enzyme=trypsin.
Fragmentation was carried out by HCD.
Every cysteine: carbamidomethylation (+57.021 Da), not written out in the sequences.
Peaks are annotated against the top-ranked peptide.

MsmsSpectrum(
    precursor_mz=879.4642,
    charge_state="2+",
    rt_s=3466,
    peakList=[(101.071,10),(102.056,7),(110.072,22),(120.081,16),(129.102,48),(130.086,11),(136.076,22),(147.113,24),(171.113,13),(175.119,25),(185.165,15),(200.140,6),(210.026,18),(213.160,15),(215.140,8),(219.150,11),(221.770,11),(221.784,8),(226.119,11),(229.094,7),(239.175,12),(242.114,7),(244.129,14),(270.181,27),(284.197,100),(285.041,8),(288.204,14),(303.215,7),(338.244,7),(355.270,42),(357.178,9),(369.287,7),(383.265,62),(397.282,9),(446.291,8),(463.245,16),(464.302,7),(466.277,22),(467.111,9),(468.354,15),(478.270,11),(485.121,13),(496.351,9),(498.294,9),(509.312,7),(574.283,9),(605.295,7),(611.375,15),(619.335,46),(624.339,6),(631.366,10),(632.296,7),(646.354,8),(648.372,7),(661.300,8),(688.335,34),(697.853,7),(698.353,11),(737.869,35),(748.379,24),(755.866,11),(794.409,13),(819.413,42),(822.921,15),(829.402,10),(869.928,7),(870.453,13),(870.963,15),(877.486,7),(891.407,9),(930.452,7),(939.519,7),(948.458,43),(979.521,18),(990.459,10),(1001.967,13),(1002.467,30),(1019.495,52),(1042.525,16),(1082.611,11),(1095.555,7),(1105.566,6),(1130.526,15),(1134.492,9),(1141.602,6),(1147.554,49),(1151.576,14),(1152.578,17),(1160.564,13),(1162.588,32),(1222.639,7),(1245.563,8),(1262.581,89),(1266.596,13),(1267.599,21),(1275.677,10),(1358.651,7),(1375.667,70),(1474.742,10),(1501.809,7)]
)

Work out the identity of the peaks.
y1 +K: 147.113
y2 +R: 303.215
y3 +C: 463.245
y5 +GV: 619.335
y6 +E: 748.379
y7 +A: 819.413
y8 +E: 948.458
y9 +A: 1019.495
y10 +Q: 1147.554
y10++: 574.283
y11 +D: 1262.581
y12 +L: 1375.667
y12++: 688.335
y13 +V: 1474.742
y13++: 737.869
y14++ +L: 794.409
y15++ +G: 822.921
b2 +LG: 171.113
b3 +L: 284.197
b4 +V: 383.265
b5 +L: 496.351
b6 +D: 611.375
b9 +QAE: 939.519
y1-H2O: 129.102
y1-NH3: 130.086
y8-H2O: 930.452
y9-NH3: 1002.467
y10-NH3: 1130.526
y11-NH3: 1245.563
a4: 355.270
a5: 468.354
parent-H2O++: 870.453
internal LV-CO: 185.165
internal LV: 213.160
internal GLV: 270.181
internal LDQ: 357.178
imm. Q: 101.071
imm. E: 102.056

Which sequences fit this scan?
1. LGLVLDQAEAEGVCRK, 0.99

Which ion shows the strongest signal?
For m/z 284.197, the assignment is b3: the first 3 residues (LGL), charge 1+.

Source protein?
Calcyphosin (CAPS, Q13938), residues 139 to 154.

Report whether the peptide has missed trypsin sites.
Cleavage was missed after R15, for a total of 1.